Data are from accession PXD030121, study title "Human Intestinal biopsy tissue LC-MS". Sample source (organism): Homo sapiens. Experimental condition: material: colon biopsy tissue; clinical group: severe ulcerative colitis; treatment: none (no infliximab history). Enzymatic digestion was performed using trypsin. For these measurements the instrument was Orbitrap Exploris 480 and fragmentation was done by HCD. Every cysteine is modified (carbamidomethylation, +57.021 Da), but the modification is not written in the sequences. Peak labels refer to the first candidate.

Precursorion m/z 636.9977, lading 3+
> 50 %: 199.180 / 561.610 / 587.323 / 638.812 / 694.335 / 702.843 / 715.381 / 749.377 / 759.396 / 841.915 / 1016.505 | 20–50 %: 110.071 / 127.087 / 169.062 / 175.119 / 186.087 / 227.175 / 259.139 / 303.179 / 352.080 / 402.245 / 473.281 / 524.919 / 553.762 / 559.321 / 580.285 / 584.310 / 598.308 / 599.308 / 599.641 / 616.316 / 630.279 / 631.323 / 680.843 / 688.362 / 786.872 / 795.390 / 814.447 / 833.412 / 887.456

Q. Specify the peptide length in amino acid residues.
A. 17 residues in total.

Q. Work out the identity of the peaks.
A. 175.119 = y1, 303.179 = y2, 402.245 = y3, 473.281 = y4, 587.323 = y5, 715.381 = y6, 814.447 = y7, 680.843 = y12++, 749.377 = y13++, 841.915 = y15++, 561.610 = y15+++, 599.308 = y16+++, 227.175 = b2, 833.412 = y15-NH3++, 795.390 = b15-NH3++, 199.180 = a2, 631.323 = precursor-NH3+++, 186.087 = int(NA), 110.071 = immonium H, 599.641 = y16+++ iso1

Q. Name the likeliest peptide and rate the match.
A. LLNAHSSKDEVQNAVQR (almost certain, 99%)